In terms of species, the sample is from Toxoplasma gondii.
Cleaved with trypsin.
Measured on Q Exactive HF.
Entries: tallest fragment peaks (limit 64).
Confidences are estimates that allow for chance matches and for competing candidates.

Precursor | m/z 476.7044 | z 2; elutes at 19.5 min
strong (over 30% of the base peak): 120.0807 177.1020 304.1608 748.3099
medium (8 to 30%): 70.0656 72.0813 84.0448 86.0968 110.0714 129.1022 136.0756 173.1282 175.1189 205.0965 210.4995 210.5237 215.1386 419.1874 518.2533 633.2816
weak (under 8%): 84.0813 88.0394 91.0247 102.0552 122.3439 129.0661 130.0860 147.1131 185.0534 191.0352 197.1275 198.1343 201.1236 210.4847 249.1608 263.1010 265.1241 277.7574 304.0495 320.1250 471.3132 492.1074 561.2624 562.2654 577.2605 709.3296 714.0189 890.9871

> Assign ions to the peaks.
175.12 → y1 +R
304.16 → y2 +E
419.19 → y3 +D
518.25 → y4 +V
633.28 → y5 +D
748.31 → y6 +D
205.10 → b2 +GF
320.13 → b3 +D
177.10 → a2
263.10 → internal FD
72.08 → immonium V
84.04 → immonium E-H2O
88.04 → immonium D
102.06 → immonium E
120.08 → immonium F

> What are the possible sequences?
GFDDVDER - confident

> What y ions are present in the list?
y1, y2, y3, y4, y5 and y6.

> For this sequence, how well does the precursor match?
The calculated m/z is 476.7040, so the error is +0.9 ppm.

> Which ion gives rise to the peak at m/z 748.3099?
For m/z 748.3099, the assignment is y6: the last 6 residues (DDVDER), charge 1+.

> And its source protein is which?
PCI domain-containing protein (TGME49_292220, S8G8Q2), residues 527 to 534.